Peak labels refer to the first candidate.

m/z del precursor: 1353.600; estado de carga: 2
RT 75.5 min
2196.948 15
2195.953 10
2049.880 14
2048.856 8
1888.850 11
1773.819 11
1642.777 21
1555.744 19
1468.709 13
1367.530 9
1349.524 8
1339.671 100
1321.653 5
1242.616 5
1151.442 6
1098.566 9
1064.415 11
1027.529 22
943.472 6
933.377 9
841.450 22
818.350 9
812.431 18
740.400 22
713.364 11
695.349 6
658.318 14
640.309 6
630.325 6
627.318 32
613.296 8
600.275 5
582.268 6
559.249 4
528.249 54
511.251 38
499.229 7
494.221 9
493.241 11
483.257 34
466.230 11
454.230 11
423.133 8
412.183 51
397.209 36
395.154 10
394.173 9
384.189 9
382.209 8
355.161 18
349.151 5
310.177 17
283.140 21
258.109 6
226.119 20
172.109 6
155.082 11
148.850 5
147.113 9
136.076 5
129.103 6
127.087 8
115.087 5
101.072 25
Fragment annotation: {"y_1": 147.113, "y_2": 310.177, "y_3": 397.209, "y_4": 528.249, "y_5": 627.318, "y_6": 740.400, "y_7": 841.450, "y_8": 1027.529, "y_9": 1098.566, "y_11": 1242.616, "y_12": 1339.671, "y_13": 1468.709, "y_14": 1555.744, "y_15": 1642.777, "y_16": 1773.819, "y_17": 1888.850, "y_19": 2195.953, "b_2": 155.082, "b_3": 283.140, "b_4": 412.183, "b_5": 511.251, "b_6": 658.318, "b_7": 818.350, "b_8": 933.377, "b_9": 1064.415, "b_10": 1151.442, "b_12": 1367.530, "y_1-H2O": 129.103, "y_12-H2O": 1321.653, "b_4-H2O": 394.173, "b_4-NH3": 395.154, "b_5-H2O": 493.241, "b_5-NH3": 494.221, "b_6-H2O": 640.309, "b_12-H2O": 1349.524, "a_2": 127.087, "a_4": 384.189, "a_5": 483.257, "a_6": 630.325, "int(PQ)": 226.119, "int(QE)": 258.109, "int(PQE)": 355.161, "int(FC[+57.0215]D)": 423.133, "int(PQEV)": 454.230, "int(PGSAW)": 499.229, "int(PGSAWT)": 600.275, "imm. Q": 101.072, "imm. Y": 136.076, "y_19 isotope": 2196.948}
Candidate peptides:
1. GPQEVFC[+57.0215]DMSSEPGSAWTLVMSYK, 0.99
PTMs: carbamidomethylation on C7
Elemental formula: C118H176N28O39S3
Explained intensity: 87%
Protein: Uncharacterized protein LOC116295620 isoform X3 (LOC116295620, A0A6P8HSK9)
Stretches of unproven order: G1-P2, G14-S15

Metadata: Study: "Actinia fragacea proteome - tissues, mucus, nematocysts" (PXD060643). The biological material was derived from Actinia fragacea. Conditions of this sample: extract: SDT buffer protein extract, trypsin digest. Enzyme: trypsin. Note that the data were acquired on Q Exactive HF with HCD fragmentation.